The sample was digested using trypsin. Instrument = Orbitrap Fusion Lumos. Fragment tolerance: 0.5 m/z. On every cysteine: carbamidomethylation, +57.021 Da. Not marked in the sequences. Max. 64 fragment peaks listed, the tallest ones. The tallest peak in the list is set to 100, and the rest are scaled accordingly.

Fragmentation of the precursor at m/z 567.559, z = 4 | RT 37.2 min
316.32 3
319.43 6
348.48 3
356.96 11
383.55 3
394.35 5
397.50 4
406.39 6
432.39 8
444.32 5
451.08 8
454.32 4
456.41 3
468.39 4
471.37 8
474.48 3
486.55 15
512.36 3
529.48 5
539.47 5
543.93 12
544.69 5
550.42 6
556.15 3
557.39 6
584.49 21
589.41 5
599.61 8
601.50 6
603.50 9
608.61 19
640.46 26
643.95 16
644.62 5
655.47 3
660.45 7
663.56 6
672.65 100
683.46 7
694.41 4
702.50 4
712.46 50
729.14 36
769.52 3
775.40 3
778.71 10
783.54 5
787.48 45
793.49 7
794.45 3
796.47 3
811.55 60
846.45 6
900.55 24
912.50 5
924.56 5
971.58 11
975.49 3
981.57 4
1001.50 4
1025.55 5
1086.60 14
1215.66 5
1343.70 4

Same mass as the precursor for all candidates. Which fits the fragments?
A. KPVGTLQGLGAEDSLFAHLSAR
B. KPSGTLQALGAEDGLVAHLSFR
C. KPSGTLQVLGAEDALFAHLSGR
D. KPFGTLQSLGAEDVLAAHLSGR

C, that is, KPSGTLQVLGAEDALFAHLSGR. Compare the matched b and y ions: 2 for A, 11 for B, 28 for C and 10 for D.

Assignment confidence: almost certain
Assigned peaks: y4 (432.39), y6 (640.46), y7 (787.48), y7²⁺ (394.35), y8 (900.55), y9 (971.58), y10 (1086.60), y10²⁺ (543.93), y11 (1215.66), y11²⁺ (608.61), y12²⁺ (643.95), y13 (1343.70), y13²⁺ (672.65), y14²⁺ (729.14), y15²⁺ (778.71), b5 (471.37), b6 (584.49), b7 (712.46), b7²⁺ (356.96), b8 (811.55), b9 (924.56), b10 (981.57), b5-NH3 (454.32), b7-H2O (694.41), b8-H2O (793.49), a8 (783.54), y9²⁺ or y14³⁺ (486.55)